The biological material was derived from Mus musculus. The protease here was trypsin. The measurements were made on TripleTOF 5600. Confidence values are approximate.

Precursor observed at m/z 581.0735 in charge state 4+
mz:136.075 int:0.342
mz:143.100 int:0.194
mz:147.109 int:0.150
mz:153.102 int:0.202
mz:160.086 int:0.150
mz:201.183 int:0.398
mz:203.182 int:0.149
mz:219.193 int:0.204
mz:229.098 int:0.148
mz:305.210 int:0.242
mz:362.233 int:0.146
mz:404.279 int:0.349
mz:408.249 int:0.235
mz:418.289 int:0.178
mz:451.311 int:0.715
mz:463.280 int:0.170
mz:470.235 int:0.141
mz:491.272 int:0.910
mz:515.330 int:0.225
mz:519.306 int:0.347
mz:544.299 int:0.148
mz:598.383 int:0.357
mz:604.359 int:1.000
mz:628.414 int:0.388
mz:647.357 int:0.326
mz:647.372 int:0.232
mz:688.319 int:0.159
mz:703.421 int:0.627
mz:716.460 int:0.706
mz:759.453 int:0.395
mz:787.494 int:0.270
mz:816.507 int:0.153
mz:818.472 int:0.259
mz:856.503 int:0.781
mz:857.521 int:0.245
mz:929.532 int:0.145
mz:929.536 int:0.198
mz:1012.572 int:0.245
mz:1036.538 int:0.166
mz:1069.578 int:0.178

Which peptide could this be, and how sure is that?
(itraq8)-GEIVIGGQNISMGYFK(itraq8)
Estimated probability: 0.99
Lower-ranked matches: none in contention

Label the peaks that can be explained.
- 604.359: b3
- 491.272: b2
- 451.311: y1
- 703.421: b4
- 598.383: y2
- 136.075: imm(Y)
- 818.472: y4
- 305.210: whole tag
- 463.280: a2
- 1036.538: y6
- 816.507: b5
- 362.233: b1

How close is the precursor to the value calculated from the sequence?
Calculation gives m/z 581.0750, hence an error of -2.7 ppm.